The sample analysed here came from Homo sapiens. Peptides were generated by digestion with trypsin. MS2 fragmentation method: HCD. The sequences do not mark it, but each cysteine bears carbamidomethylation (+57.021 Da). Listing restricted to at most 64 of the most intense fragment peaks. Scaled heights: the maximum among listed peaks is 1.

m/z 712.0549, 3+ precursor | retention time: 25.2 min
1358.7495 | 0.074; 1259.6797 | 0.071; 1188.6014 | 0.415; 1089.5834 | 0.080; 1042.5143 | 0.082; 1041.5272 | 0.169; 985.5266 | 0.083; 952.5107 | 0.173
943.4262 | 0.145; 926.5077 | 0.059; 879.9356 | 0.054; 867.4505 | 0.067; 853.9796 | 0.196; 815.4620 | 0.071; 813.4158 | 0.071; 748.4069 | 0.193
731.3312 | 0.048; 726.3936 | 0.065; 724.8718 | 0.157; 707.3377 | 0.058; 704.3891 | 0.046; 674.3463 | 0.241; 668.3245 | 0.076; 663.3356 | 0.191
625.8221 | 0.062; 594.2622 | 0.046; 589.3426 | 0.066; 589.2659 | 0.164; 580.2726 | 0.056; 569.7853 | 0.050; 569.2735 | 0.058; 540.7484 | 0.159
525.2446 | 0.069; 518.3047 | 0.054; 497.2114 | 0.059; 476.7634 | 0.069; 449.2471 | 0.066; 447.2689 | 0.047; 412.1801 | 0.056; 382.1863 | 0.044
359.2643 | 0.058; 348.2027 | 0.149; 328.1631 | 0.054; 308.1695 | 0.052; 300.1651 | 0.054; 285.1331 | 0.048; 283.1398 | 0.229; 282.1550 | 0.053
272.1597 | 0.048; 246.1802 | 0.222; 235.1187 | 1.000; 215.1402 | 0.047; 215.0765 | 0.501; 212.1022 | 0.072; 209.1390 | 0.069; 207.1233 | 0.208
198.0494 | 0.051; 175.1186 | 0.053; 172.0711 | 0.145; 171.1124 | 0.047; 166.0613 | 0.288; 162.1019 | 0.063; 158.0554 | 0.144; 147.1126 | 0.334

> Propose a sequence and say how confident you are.
- [Carbamyl]-NGLTPLHVAVHHNNLDIVK - 0.99

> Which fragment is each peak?
y1+: 147.1126
b1+: 158.0554
b2-NH3+: 198.0494
b2+: 215.0765
y2+: 246.1802
int(GLT): 272.1597
a3+: 300.1651
int(HVA): 308.1695
b3+: 328.1631
int(PLH): 348.2027
y3+: 359.2643
b4-NH3+: 412.1801
int(PLHV): 447.2689
int(TPLH): 449.2471
y8++: 476.7634
int(PLHVA): 518.3047
y13++: 748.4069
y7+: 815.4620
b16-NH3++: 879.9356
y8+: 952.5107
b18-H2O++: 985.5266
y9+: 1089.5834
y11+: 1259.6797
y12+: 1358.7495

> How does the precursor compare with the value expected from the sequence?
The calculated m/z equals 712.0554; accordingly, the error equals -0.7 ppm.

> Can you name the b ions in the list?
b1, b2 and b3.

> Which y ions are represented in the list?
y1, y2, y3, y7, y8, y9, y11, y12 and y13.